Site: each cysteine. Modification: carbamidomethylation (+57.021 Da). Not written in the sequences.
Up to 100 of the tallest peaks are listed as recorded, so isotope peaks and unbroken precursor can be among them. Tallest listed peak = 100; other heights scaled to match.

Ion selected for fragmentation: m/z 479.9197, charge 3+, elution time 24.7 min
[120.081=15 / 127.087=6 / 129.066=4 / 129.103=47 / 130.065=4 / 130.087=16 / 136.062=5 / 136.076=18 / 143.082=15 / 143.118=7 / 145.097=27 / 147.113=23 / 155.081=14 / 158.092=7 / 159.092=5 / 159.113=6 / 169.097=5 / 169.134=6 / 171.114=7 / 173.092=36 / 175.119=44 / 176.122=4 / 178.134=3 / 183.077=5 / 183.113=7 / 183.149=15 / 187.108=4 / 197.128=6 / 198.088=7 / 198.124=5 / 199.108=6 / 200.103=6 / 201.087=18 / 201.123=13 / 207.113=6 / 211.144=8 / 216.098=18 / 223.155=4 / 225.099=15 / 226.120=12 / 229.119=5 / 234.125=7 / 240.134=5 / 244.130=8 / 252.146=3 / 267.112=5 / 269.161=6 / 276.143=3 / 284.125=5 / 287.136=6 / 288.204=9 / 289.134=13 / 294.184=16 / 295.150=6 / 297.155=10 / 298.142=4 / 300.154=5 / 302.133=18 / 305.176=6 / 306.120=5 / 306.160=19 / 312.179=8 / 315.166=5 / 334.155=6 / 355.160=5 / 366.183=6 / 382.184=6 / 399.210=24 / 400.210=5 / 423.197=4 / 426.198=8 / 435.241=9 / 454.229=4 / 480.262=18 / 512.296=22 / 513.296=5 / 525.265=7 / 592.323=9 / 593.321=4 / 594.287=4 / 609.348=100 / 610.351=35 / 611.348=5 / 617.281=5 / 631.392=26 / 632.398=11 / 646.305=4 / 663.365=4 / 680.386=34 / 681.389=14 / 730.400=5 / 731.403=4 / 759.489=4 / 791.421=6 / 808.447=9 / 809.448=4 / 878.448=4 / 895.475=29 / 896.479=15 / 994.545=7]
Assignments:
  175.119 y1
  312.179 y2
  399.210 y3
  512.296 y4
  609.348 y5
  305.176 y5++
  680.386 y6
  808.447 y7
  895.475 y8
  994.545 y9
  143.082 b2
  244.130 b3
  315.166 b4
  158.092 y1-NH3
  295.150 y2-NH3
  382.184 y3-NH3
  592.323 y5-NH3
  791.421 y7-NH3
  878.448 y8-NH3
  226.120 b3-H2O
  297.155 b4-H2O
  426.198 b5-H2O
  525.265 b6-H2O
  284.125 internal TAE-H2O
  287.136 internal SQA
  300.154 internal AEV
  302.133 internal TAE
  176.122 y1 isotope
  400.210 y3 isotope
  513.296 y4 isotope
  593.321 y5-NH3 isotope
  610.351 y5 isotope
  681.389 y6 isotope
  809.448 y7 isotope
  896.479 y8 isotope
Peptide: AATAEVSQAPLSHR (0.99)
Elemental formula: C60H100N20O21 | Error: +0.1 ppm | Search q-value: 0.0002 | Protein's organism: Proteus mirabilis | Neutral mass: 1436.737 Da | Order not shown by the fragments: none

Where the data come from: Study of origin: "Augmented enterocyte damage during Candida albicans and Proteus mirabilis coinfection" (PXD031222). Species listed for the study: Candida albicans and Proteus mirabilis HI4320. Conditions of this sample: strain: HI4320; medium: KBM cell culture medium; treatment: none (unconditioned medium); time: 5 h. The protease used was trypsin. Mass spectrometer used: Q Exactive HF.